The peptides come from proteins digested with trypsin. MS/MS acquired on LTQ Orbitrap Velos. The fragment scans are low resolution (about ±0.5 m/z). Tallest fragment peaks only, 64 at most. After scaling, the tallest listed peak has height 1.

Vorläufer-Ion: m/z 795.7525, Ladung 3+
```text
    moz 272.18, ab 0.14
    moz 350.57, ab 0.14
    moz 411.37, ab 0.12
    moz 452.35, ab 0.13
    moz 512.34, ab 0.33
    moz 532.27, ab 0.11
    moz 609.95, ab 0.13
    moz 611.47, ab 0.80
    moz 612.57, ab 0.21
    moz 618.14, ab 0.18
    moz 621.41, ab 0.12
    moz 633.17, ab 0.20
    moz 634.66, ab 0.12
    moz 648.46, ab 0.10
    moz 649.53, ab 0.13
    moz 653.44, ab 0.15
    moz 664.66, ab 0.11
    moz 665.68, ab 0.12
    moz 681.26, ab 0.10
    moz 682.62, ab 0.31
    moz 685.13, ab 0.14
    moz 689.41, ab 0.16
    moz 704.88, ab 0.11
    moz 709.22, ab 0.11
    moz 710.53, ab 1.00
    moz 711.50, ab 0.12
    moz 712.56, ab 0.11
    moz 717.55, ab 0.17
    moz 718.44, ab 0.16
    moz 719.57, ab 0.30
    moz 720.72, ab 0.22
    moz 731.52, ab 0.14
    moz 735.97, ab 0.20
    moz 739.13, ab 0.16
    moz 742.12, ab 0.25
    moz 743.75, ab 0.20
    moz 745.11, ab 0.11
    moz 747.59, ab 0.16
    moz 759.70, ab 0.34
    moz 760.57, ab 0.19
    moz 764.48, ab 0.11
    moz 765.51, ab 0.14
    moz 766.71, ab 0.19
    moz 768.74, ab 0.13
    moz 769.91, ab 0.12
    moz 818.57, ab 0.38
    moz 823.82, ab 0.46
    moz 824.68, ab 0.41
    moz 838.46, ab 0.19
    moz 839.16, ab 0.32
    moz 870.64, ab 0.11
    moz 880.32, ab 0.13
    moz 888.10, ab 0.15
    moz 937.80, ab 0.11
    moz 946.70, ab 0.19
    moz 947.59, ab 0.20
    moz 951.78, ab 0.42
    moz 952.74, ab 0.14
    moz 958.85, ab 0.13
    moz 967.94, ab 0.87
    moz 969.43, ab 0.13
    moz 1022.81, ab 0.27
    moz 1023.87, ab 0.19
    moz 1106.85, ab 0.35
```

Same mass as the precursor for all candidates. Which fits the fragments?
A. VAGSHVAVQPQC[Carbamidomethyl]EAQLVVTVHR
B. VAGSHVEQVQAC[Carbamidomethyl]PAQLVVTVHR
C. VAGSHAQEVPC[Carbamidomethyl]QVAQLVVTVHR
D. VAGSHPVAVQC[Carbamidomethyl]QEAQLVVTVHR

Option D, VAGSHPVAVQC[Carbamidomethyl]QEAQLVVTVHR.

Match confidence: 99%
Peak annotations: 411.37: y3 | 452.35: b5 | 512.34: y4 | 611.47: y5 | 612.57: y5 13C | 618.14: b12²⁺ | 648.46: b7 | 682.62: b13²⁺ | 710.53: y6 | 711.50: y6 13C | 719.57: b8 | 818.57: b9 | 823.82: y7 | 888.10: b17²⁺ | 937.80: b18²⁺ | 946.70: b10 | 951.78: y8 | 952.74: y8 13C | 967.94: y17²⁺ | 1022.81: y9 | 1023.87: y9 13C